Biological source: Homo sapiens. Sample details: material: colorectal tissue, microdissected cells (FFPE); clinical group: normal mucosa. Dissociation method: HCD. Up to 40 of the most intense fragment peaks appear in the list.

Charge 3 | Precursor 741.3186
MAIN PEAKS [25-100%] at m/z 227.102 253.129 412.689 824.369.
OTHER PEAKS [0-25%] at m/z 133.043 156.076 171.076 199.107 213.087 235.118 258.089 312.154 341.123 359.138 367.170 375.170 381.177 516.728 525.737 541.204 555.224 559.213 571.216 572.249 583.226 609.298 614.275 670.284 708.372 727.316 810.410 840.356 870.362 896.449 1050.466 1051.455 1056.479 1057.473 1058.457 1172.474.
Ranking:
#1 EAPTC[Carbamidomethyl]PDVSTNPEPC[Carbamidomethyl]SLNPH [90%]
Modified residues: carbamidomethylation on C5 and carbamidomethylation on C15
Formula: C91H140N26O35S2
Theoretical neutral mass: 2220.9416 Da
Share of listed intensity explained: 78%
From protein: Mucin-2 (MUC2, Q02817)
Position in protein: 1023-1042
Taxon: Homo sapiens
Labelled peaks:
156.08 y1 +H
253.13 y2 +P
367.17 y3 +N
727.32 y6 +C[Carbamidomethyl]SL
824.37 y7 +P
412.69 y7^2+
1050.47 y9 +PE
525.74 y9^2+
559.21 b5
870.36 b8 +PDV
1058.46 b10 +ST
1172.47 b11 +N
235.12 y2-H2O
516.73 y9-H2O^2+
381.18 b4-H2O
541.20 b5-H2O
199.11 PT internal
213.09 PD internal
227.10 PE internal
258.09 C[Carbamidomethyl]P internal
312.15 PDV internal
359.14 PTC[Carbamidomethyl] internal
571.22 PTC[Carbamidomethyl]PD internal
572.25 PC[Carbamidomethyl]SLN internal
614.28 PDVSTN internal
670.28 PTC[Carbamidomethyl]PDV internal
133.04 imm C(cam)